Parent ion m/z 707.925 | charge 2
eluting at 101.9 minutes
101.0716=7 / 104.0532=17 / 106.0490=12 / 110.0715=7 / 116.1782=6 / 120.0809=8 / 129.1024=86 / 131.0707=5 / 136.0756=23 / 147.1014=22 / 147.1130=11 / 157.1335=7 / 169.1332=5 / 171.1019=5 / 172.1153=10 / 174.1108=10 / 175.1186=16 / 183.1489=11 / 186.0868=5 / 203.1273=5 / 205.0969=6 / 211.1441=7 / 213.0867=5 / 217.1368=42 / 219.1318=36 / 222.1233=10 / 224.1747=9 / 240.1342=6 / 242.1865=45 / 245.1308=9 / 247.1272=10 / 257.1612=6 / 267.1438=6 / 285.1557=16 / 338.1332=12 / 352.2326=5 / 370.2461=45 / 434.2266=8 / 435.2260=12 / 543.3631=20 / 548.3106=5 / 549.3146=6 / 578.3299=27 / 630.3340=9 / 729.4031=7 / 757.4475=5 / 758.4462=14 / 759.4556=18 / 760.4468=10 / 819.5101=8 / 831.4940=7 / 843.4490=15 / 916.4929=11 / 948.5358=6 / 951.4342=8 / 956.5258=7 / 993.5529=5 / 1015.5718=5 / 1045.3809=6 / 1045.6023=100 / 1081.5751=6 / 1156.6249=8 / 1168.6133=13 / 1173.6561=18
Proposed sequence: LKQPELYGLVVR (0.99)
Mods: none
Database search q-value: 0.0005
Protein: Uncharacterized protein (CHLRE_01g025400v5, A0A2K3E6E5)
Location: 2129-2140
Order taken from the database: L1-K2, L6-Y7, G8-V11
Fragment matches: {"175.1186": "y1", "543.3631": "y5", "819.5101": "y7", "948.5358": "y8", "1045.6023": "y9", "1173.6561": "y10", "242.1865": "b2", "370.2461": "b3", "257.1612": "y2-NH3", "1156.6249": "y10-NH3", "224.1747": "b2-H2O", "352.2326": "b3-H2O", "578.3299": "b5-H2O", "101.0716": "immonium Q", "136.0756": "immonium Y"}

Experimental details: Biological source: Chlamydomonas reinhardtii. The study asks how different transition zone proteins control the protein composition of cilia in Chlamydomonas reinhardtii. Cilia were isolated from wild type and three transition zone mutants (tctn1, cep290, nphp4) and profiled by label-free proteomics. Sample details: strain: 21gr (CC-1690, mt+); genotype: wild type; material: cilia. Protein cleavage by trypsin. Peptides were fragmented with HCD and the spectra were recorded on Q Exactive HF.